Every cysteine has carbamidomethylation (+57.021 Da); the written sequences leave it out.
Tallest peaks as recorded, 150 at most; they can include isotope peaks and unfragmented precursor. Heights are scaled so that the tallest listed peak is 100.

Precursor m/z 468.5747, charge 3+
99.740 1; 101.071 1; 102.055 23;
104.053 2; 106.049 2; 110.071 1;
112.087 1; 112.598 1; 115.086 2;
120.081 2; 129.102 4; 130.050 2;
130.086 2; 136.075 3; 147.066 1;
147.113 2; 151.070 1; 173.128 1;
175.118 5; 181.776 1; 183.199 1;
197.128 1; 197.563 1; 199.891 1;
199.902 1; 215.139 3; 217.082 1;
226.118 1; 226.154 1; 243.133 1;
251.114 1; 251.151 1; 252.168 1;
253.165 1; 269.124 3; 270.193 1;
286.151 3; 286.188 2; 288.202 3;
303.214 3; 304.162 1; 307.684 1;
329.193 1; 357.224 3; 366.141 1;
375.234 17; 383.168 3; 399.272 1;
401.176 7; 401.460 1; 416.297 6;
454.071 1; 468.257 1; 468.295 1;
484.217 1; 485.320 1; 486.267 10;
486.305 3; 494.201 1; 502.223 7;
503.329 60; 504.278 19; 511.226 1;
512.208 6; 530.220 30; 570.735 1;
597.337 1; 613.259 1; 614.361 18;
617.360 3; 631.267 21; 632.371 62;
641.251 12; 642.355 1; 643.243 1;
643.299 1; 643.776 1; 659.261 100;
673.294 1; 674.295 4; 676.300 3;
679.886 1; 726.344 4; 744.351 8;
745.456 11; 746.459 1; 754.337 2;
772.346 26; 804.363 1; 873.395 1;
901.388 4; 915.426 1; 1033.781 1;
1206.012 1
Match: ERDEELESLRK (near certain)
Precursor error: -2.1 ppm
Share of listed intensity explained: 82%
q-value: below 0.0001
Observed mass: 1402.702 Da
Ions assigned: a1 (102.055) | R-NH3 immonium (112.087) | y1-H2O (129.102) | y1-NH3 (130.086) | y1 (147.113) | internal EL-CO (215.139) | internal ES (217.082) | internal EL (243.133) | y4++ (252.168) | b2-NH3 (269.124) | internal LR (270.193) | b2 (286.151) | y2-NH3 (286.188) | y2 (303.214) | y5-H2O++ (307.684) | internal SLR (357.224) | b3-H2O (383.168) | y3-NH3 (399.272) | b3 (401.176) | y3 (416.297) | y4-H2O (485.320) | internal ESLR (486.267) | y4-NH3 (486.305) | a4 (502.223) | y4 (503.329) | b4-H2O (512.208) | b4 (530.220) | y5-H2O (614.361) | a5 (631.267) | y5 (632.371) | b5-H2O (641.251) | b5 (659.261) | a6 (744.351) | y6 (745.456) | y6 M+1 (746.459) | b6-H2O (754.337) | b6 (772.346) | a7 (873.395) | b7 (901.388)

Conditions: Taxon: Schistosoma mansoni. Experimental condition: material: esophageal fragment of adult worm; time: adult, 45 days after mouse infection. Enzyme used for proteolysis: trypsin. Recorded on Q Exactive HF.